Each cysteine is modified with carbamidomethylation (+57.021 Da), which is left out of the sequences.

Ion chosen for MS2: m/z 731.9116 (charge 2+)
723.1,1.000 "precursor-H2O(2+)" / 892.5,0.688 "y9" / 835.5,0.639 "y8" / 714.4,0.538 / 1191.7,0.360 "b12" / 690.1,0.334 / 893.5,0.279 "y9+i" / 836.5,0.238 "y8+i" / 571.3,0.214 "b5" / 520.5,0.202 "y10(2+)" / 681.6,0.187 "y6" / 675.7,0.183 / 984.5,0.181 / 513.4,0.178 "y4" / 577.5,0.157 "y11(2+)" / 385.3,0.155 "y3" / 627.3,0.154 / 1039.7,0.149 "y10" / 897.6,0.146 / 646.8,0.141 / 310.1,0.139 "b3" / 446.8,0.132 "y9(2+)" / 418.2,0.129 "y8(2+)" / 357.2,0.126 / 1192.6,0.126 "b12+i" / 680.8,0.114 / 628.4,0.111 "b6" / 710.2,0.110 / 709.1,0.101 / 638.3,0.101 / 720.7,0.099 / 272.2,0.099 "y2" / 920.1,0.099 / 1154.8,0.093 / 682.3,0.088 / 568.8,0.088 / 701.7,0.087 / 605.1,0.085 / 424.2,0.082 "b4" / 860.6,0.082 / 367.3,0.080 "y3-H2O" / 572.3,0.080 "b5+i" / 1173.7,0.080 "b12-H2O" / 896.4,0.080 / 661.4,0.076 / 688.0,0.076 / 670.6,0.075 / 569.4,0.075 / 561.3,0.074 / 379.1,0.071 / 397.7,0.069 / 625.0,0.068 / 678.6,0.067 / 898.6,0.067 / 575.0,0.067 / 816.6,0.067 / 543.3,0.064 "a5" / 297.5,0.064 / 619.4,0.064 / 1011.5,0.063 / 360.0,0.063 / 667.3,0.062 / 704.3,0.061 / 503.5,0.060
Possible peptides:
1. (-17.03)-QVVNFGPGPAKLPR	99%
Modified residues: cyclisation to pyroglutamate on the N-terminus; Elemental formula: C68H107N19O17; Monoisotopic mass: 1461.8092 Da; Precursor neutral mass: 1461.809 Da

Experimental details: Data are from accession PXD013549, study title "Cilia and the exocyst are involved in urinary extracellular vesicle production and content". Species sampled: Canis lupus familiaris. EVs from conditioned medium isolated by differential ultracentrifugation (143,000 x g); reduced, alkylated, trypsin-digested with deoxycholate, Strata-X cleanup; nano-LC C18 5–50% acetonitrile gradient on Orbitrap Elite. Proteins were proteolysed with trypsin. Which instrument? LTQ Orbitrap Elite. Fragment tolerance: 0.5 m/z.